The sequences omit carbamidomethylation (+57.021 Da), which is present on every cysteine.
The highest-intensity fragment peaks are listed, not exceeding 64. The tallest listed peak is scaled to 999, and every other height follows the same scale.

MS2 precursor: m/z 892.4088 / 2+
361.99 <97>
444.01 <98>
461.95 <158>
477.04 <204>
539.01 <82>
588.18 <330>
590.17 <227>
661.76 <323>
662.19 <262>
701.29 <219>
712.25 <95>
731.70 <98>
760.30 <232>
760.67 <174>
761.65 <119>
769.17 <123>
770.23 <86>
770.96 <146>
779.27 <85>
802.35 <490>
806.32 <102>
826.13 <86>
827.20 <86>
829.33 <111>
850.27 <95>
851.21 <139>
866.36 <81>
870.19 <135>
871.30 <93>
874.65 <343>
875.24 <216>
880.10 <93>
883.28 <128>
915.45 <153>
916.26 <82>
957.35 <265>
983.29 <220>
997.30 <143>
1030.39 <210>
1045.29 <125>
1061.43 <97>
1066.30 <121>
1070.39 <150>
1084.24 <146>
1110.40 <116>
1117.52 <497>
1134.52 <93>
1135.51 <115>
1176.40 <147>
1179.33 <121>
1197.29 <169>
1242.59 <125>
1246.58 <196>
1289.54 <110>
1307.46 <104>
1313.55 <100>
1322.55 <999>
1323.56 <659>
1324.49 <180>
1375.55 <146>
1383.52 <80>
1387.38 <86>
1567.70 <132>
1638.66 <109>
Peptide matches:
- DMGGTPDLM(ox)FIIDTNK (90%)
Elemental formula: C76H122N18O27S2 | Theoretical neutral mass: 1782.8168 Da | Share of listed intensity explained: 34% | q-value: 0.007 | Residues the ladder does not order: D1-G4, P6-D7, F10-I11, T14-K16
Fragment matches: 361.99 (y3); 477.04 (y4); 590.17 (y5); 850.27 (y7); 997.30 (y8); 1110.40 (y9); 1322.55 (y11); 661.76 (y11++); 712.25 (y12++); 461.95 (b5); 1307.46 (b12); 444.01 (b5-H2O); 1176.40 (b11-H2O); 1289.54 (b12-H2O); 769.17 (b8-H2O or y14++); 883.28 (p-H2O++); 1323.56 (y11 13C)

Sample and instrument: The material is from Rhizobium cf. leguminosarum. The study examines how Rhizobium leguminosarum metabolises sulfoquinovose by comparing whole-cell proteomes of cultures grown with and without sulfoquinovose. Five biological replicates per growth condition were analysed by label-free quantification. The sample: material: whole cell lysate; treatment: sulfoquinovose. Enzyme: trypsin. MS/MS on LTQ Orbitrap Elite, fragmentation by CID. The fragment scans are low resolution (about ±0.5 m/z).